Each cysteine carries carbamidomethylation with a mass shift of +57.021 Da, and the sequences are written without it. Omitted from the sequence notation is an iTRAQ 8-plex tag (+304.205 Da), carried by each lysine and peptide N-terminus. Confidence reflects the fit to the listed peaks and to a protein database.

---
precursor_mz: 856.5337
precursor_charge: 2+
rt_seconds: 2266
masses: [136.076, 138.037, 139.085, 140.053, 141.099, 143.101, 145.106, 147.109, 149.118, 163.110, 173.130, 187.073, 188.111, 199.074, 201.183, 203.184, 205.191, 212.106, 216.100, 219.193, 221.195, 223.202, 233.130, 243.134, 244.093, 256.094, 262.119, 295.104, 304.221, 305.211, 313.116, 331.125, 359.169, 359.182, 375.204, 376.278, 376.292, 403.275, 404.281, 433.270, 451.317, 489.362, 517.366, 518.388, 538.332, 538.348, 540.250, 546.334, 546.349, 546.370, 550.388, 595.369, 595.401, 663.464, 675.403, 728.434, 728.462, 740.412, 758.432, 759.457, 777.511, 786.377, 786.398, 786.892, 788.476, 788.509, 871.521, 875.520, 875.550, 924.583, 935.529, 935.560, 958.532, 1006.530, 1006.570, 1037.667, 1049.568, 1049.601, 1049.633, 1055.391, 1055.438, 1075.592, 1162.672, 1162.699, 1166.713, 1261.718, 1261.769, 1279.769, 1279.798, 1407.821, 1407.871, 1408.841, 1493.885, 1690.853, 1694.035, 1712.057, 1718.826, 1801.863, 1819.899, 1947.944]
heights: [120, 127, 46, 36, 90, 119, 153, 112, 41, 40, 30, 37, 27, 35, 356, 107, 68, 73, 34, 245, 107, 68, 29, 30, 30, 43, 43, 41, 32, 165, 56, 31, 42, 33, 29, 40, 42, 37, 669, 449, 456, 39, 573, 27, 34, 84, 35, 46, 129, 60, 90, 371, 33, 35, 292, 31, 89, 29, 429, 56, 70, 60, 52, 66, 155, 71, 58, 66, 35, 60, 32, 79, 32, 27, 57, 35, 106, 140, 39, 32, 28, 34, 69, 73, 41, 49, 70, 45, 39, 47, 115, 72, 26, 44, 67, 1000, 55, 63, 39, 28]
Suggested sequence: QIELFNLVK (confidence 0.99)
Precursor mass error: +2.0 ppm
Matched intensity: 34%
Cleavages seen: 8 of 8
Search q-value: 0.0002
Marked peaks:
- 1712.057: parent
- 451.317: y1
- 433.270: b1
- 675.403: b3
- 305.211: cleaved tag
- 788.476: b4
- 1049.601: b6
- 546.349: b2
- 550.388: y2
- 935.560: b5
- 1261.769: b8
- 777.511: y4
- 1162.672: b7
- 924.583: y5
- 1166.713: y7
- 1279.798: y8
- 1037.667: y6
- 663.464: y3
- 375.204: internal LFN

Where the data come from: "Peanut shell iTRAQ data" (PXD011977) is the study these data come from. Sampled organism(s): Arachis hypogaea. Conditions of this sample: run type: fraction series; material: shell; extract: high-pH reversed-phase peptide fraction; itraq channels: mixed treatment conditions. Proteins were cut into peptides with trypsin. The mass spectrometer was TripleTOF 5600.